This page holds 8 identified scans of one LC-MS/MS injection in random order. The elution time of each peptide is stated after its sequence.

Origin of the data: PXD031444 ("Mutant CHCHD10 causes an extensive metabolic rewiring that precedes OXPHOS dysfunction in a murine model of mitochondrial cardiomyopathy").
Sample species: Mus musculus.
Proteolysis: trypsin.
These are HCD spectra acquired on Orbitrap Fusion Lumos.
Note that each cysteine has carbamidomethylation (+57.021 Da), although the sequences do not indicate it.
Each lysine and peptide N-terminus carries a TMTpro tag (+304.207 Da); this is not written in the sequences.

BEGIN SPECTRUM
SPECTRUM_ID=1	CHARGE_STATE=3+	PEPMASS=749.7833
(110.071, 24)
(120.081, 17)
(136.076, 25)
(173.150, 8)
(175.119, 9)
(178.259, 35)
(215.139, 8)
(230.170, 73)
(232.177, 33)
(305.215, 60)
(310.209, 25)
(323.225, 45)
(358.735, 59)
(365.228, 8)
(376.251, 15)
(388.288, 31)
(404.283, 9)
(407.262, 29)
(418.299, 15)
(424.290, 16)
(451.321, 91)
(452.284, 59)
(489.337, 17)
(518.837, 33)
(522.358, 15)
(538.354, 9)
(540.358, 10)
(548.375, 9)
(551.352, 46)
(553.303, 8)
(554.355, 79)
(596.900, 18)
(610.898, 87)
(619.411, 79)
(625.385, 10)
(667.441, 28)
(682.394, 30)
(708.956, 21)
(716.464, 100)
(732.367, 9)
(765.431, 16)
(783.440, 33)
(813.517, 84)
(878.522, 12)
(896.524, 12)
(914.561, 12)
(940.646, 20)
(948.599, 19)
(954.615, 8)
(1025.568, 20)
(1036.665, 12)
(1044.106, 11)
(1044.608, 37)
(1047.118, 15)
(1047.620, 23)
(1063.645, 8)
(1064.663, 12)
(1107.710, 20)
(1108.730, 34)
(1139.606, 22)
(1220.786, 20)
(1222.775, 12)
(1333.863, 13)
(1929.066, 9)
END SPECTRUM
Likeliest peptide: FVMTIENPAGKK (prob. 0.99)
Fragment matches:
- 120.081: immonium F
- 305.215: cleaved tag
- 424.290: a1
- 451.321: y1
- 452.284: b1
- 551.352: b2
- 682.394: b3
- 765.431: b4-18
- 783.440: b4
- 878.522: b5-18
- 896.524: b5
- 940.646: y3
- 1025.568: b6
- 1108.730: y5
- 1139.606: b7
- 1222.775: y6
Elution time: 65.4 minutes

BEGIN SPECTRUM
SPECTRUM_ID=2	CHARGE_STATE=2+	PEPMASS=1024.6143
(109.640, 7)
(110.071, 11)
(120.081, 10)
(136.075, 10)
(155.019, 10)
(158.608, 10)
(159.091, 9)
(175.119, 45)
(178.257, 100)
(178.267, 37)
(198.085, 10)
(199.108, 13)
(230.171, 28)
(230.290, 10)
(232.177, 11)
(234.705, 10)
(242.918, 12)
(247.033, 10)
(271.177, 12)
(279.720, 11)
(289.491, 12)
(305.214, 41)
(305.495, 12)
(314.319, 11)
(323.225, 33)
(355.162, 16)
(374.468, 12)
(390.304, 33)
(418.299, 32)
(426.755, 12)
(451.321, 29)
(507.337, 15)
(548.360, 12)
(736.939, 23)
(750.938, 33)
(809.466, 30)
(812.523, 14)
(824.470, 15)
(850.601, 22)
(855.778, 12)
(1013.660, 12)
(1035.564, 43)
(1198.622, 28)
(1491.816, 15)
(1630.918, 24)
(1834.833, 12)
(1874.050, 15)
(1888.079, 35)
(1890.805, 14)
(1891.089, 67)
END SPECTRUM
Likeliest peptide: IKYPENFFLLR (prob. 0.99)
Fragment matches:
- 120.081: immonium F
- 136.075: immonium Y
- 175.119: y1
- 271.177: y2-17
- 305.214: cleaved tag
- 390.304: a1
- 418.299: b1
- 548.360: y4
- 750.938: b7^2
- 809.466: y6
- 824.470: b8^2
- 850.601: b2
- 1013.660: b3
- 1035.564: y8
- 1198.622: y9
- 1630.918: y10
Elution time: 85.9 minutes

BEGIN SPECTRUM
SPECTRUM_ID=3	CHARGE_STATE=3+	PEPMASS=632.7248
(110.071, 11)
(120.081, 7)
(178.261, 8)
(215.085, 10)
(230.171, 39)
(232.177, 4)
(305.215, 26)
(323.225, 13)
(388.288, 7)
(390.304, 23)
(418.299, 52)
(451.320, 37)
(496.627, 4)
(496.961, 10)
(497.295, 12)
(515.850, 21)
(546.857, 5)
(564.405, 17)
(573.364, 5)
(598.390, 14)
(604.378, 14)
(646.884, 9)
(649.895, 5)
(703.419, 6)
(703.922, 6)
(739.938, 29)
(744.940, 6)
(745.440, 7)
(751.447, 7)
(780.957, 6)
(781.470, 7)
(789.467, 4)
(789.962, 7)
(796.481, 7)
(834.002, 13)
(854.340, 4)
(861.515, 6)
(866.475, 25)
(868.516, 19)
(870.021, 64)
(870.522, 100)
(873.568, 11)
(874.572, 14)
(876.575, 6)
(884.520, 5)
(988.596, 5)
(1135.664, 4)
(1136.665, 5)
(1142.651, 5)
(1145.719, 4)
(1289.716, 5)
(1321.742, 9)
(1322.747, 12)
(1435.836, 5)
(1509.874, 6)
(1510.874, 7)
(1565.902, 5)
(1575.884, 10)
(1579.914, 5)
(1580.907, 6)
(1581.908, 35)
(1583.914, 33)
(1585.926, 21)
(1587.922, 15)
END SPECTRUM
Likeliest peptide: IWFDKFK (prob. 0.99)
Fragment matches:
- 120.081: immonium F
- 305.215: cleaved tag
- 390.304: a1
- 418.299: b1
- 451.320: y1
- 515.850: y3^2
- 573.364: y4^2
- 598.390: y2
- 604.378: b2
- 649.895: b5^2
- 739.938: y6^2
- 751.447: b3
- 866.475: b4
- 1145.719: y4
Elution time: 80.4 minutes

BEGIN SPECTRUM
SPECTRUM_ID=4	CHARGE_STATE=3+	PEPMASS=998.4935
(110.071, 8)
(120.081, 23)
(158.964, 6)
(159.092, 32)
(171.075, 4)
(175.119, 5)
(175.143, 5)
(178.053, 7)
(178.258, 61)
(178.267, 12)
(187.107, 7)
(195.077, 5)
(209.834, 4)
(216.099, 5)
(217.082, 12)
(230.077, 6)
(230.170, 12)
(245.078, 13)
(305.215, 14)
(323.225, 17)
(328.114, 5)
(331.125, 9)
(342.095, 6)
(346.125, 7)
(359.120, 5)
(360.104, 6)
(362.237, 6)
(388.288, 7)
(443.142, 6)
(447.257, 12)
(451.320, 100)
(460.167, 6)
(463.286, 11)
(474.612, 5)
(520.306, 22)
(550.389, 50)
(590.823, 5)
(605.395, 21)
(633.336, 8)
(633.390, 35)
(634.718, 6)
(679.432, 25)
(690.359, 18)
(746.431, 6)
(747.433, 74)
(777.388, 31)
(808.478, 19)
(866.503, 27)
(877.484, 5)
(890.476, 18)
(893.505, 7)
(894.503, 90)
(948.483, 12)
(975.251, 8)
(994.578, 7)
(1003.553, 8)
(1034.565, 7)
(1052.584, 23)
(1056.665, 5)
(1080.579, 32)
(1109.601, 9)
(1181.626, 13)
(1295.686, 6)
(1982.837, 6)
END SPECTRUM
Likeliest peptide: GTGINFWTNDEDETDVSEEVK (prob. 0.99)
Fragment matches:
- 120.081: immonium F
- 159.092: immonium W
- 187.107: internal VS
- 216.099: internal TN
- 217.082: internal TD
- 230.077: internal ND
- 245.078: internal DE
- 305.215: cleaved tag
- 328.114: internal DET-18
- 331.125: internal TND
- 342.095: internal DED-18
- 346.125: internal DET
- 359.120: internal NDE
- 360.104: internal DED
- 362.237: b1
- 451.320: y1
- 460.167: internal TNDE
- 463.286: b2
- 520.306: b3
- 550.389: y2
- 605.395: a4
- 633.390: b4
- 679.432: y3
- 747.433: b5
- 808.478: y4
- 866.503: a6
- 877.484: b6-17
- 894.503: b6
- 994.578: y6
- 1052.584: a7
- 1080.579: b7
- 1109.601: y7
- 1181.626: b8
Elution time: 75.9 minutes

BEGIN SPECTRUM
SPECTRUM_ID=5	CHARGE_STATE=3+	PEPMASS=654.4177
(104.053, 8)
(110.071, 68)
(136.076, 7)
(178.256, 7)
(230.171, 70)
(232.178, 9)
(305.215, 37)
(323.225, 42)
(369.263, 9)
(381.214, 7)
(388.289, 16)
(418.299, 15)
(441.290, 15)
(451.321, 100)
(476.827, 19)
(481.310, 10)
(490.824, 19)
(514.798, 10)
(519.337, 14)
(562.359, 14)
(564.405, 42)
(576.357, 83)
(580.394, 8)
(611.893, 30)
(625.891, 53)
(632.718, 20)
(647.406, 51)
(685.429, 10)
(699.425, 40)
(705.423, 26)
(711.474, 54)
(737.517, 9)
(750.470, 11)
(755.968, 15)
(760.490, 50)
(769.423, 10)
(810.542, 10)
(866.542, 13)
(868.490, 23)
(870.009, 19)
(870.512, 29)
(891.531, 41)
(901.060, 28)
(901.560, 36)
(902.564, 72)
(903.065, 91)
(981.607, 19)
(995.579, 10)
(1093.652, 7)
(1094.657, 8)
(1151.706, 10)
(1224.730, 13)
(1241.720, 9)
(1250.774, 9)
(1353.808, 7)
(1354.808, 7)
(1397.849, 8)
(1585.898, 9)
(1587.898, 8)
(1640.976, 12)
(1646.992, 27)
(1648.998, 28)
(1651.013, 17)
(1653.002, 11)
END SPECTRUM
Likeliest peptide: KSGVGNVFIK (prob. 0.99)
Fragment matches:
- 305.215: cleaved tag
- 369.263: b1^2
- 441.290: b3^2
- 451.321: y1
- 490.824: b4^2
- 519.337: b5^2
- 564.405: y2
- 576.357: b6^2
- 625.891: b7^2
- 699.425: b8^2
- 711.474: y3
- 737.517: b1
- 755.968: b9^2
- 810.542: y4
- 981.607: y6
- 1151.706: b6
- 1224.730: y9
- 1250.774: b7
- 1397.849: b8
Another precursor seems to contribute: LTGAIMHYGNM[Oxidation]K (3+), giving b4 647.406, b5 760.490, y4 769.423, b6 891.531
Elution time: 53.9 minutes

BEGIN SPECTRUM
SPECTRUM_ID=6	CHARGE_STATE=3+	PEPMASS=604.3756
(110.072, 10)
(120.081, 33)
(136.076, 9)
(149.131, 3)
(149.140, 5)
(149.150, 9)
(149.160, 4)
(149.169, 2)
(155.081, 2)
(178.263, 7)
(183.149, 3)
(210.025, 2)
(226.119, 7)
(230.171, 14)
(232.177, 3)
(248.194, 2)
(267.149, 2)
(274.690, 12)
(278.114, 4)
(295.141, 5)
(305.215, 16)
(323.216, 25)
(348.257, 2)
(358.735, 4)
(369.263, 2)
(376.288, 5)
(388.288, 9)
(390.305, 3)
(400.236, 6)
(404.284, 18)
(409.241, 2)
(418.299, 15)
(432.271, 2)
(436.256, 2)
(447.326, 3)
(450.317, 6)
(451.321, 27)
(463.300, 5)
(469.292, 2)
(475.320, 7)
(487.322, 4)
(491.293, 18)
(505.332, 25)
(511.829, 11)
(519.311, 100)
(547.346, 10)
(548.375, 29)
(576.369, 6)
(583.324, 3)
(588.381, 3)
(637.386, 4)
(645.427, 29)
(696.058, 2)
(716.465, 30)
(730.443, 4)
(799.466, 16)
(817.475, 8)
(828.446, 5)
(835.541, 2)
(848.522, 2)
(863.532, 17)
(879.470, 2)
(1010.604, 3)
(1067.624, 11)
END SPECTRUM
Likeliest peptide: IGQLFFGVPPK (prob. 0.99)
Fragment matches:
- 120.081: immonium F
- 274.690: y2^2
- 305.215: cleaved tag
- 323.216: y3^2
- 390.305: a1
- 418.299: b1
- 447.326: a2
- 451.321: y1
- 475.320: b2
- 548.375: y2
- 645.427: y3
- 716.465: b4
- 835.541: a5
- 863.532: b5
- 1010.604: b6
- 1067.624: b7
Elution time: 97.0 minutes

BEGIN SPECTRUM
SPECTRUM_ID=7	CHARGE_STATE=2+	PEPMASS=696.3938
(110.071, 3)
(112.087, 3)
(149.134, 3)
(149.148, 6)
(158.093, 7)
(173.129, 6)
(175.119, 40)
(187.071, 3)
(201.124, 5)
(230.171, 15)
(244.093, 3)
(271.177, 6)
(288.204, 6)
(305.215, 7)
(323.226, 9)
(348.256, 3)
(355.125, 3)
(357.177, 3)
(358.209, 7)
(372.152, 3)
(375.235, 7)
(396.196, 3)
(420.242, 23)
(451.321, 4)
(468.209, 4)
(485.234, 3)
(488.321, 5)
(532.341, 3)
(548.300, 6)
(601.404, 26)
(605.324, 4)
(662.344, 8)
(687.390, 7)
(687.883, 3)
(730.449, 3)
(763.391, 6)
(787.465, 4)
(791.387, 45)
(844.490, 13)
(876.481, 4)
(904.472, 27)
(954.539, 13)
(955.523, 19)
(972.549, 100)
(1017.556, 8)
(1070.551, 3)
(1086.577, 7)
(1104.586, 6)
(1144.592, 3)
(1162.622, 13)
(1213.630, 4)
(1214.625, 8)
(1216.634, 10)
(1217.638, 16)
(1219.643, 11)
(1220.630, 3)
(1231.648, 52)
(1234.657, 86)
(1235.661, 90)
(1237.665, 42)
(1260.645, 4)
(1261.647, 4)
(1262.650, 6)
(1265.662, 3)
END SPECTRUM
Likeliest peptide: DQGGELLSLR (prob. 0.99)
Fragment matches:
- 112.087: immonium R-17
- 158.093: y1-17
- 173.129: internal LS-28
- 175.119: y1
- 187.071: internal GE
- 201.124: internal LS
- 244.093: internal GGE
- 271.177: y2-17
- 288.204: y2
- 305.215: cleaved tag
- 357.177: internal GGEL
- 358.209: y3-17
- 372.152: internal QGGE
- 375.235: y3
- 420.242: b1
- 488.321: y4
- 548.300: b2
- 601.404: y5
- 605.324: b3
- 662.344: b4
- 687.390: prec-18^2
- 687.883: prec-17^2
- 730.449: y6
- 763.391: a5
- 787.465: y7
- 791.387: b5
- 844.490: y8
- 876.481: a6
- 904.472: b6
- 954.539: y9-18
- 955.523: y9-17
- 972.549: y9
- 1017.556: b7
- 1086.577: b8-18
- 1104.586: b8
Elution time: 51.7 minutes

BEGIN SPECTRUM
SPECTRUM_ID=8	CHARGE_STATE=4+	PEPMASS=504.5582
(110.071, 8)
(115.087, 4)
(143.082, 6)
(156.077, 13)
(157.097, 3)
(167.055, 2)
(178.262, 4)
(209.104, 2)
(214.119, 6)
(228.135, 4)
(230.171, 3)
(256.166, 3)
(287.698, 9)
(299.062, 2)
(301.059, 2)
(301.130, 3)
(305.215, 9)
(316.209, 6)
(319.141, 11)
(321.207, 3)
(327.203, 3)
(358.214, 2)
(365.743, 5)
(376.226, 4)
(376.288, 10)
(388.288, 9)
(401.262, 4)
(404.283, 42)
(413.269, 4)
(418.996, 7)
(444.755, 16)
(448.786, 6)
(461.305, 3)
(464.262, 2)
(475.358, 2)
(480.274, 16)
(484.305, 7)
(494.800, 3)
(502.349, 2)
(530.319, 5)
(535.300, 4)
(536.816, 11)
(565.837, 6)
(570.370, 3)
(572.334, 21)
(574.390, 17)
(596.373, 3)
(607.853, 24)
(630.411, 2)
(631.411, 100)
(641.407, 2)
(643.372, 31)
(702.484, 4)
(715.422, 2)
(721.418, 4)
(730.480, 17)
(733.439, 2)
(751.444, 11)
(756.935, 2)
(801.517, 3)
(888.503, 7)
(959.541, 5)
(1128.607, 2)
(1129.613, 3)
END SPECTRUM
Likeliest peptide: VVAGVAAALAHKYH (prob. 0.99)
Fragment matches:
- 110.071: immonium H
- 115.087: internal AA-28
- 143.082: internal AA
- 156.077: y1
- 157.097: internal GV
- 209.104: internal AH
- 214.119: internal AAA
- 228.135: internal VAG
- 256.166: internal AAL
- 301.130: y2-18
- 305.215: cleaved tag
- 319.141: y2
- 327.203: internal VAGV
- 358.214: y6^3
- 376.226: y3^2
- 376.288: a1
- 404.283: b1
- 444.755: y4^2
- 475.358: a2
- 480.274: y5^2
- 536.816: y6^2
- 570.370: internal HK
- 572.334: y7^2
- 574.390: b3
- 596.373: internal KY
- 607.853: y8^2
- 631.411: b4
- 641.407: internal AHK
- 643.372: y9^2
- 702.484: a5
- 721.418: y11^2
- 730.480: b5
- 751.444: y3
- 756.935: y12^2
- 801.517: b6
- 888.503: y4
- 959.541: y5
Elution time: 73.6 minutes